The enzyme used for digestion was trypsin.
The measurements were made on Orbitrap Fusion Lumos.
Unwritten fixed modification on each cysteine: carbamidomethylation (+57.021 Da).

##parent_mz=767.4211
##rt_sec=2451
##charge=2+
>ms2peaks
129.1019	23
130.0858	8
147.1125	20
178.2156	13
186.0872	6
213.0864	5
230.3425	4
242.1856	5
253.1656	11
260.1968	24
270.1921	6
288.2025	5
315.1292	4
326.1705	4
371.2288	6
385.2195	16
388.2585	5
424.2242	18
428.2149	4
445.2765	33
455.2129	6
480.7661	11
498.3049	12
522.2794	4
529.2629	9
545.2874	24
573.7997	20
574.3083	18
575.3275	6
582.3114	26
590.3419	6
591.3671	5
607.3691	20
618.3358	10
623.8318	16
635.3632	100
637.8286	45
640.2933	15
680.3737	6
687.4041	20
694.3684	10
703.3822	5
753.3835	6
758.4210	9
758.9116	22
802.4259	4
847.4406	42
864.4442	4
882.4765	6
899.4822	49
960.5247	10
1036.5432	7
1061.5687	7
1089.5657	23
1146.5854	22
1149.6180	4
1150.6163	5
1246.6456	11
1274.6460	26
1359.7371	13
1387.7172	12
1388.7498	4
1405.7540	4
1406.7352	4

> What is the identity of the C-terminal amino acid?
K (lysine).

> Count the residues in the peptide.
13 residues long.

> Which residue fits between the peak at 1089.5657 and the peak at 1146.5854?
The peaks are 57.0197 apart, matching glycine (G) with residue mass 57.0215.

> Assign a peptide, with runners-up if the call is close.
LRDLHPDLEGQLK
Chance of being right: 99%

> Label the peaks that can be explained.
129.1019 y1-H2O; 130.0858 y1-NH3; 147.1125 y1; 186.0872 int GQ; 213.0864 int PD; 242.1856 y2-H2O; 253.1656 b2-NH3; 260.1968 y2; 270.1921 b2; 315.1292 int EGQ; 326.1705 int PDL; 371.2288 y3-NH3; 385.2195 b3; 388.2585 y3; 424.2242 b7++; 428.2149 int LEGQ; 445.2765 y4; 455.2129 int PDLE; 480.7661 b8++; 498.3049 b4; 522.2794 int RDLH; 545.2874 b9++; 573.7997 b10++; 607.3691 a5; 618.3358 b5-NH3; 635.3632 b5; 637.8286 b11++; 640.2933 int PDLEGQ; 687.4041 y6; 694.3684 b12++; 758.4210 p-H2O++; 758.9116 p-NH3++; 802.4259 y7; 847.4406 b7; 899.4822 y8; 960.5247 b8; 1036.5432 y9; 1061.5687 a9; 1089.5657 b9; 1146.5854 b10; 1149.6180 y10; 1150.6163 y10 M+1; 1246.6456 y11-H2O; 1274.6460 b11; 1359.7371 a12; 1387.7172 b12

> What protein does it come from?
UDP-glucose:glycoprotein glucosyltransferase 1 (UGGT1, Q9NYU2), residues 290 to 302.

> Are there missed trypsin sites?
1, C-terminal to R2.

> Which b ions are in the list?
b2, b3, b4, b5, b7, b8, b9, b10, b11 and b12.